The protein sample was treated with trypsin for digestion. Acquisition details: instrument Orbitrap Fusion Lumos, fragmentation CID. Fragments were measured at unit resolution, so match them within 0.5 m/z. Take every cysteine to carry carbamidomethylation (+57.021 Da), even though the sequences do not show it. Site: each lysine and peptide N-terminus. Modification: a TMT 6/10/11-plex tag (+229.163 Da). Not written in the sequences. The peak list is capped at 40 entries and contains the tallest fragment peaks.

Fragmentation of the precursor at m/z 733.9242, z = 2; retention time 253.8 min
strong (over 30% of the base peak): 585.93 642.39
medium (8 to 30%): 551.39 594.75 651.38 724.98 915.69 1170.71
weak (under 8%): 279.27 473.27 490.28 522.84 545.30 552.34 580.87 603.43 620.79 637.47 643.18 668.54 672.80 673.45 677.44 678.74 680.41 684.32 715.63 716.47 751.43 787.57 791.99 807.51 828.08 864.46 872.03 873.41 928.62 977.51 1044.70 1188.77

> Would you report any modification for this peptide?
None to report.

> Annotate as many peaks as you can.
279.27: y2 +LF
680.41: y6
751.43: y7 +A
864.46: y8 +L
603.43: b3 +FII
716.47: b4 +L
787.57: b5 +A
915.69: b6 +Q
1044.70: b7 +E
1188.77: b9 +GS
1170.71: b9-18
724.98: parent-18^2+

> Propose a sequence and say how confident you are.
FIILAQEGSLF
Confidence: very high

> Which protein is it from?
Myosin light chain kinase, smooth muscle (Mylk, D3ZFU9), residues 1186 to 1196.

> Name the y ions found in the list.
y2, y6, y7 and y8.

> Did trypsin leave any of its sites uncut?
No.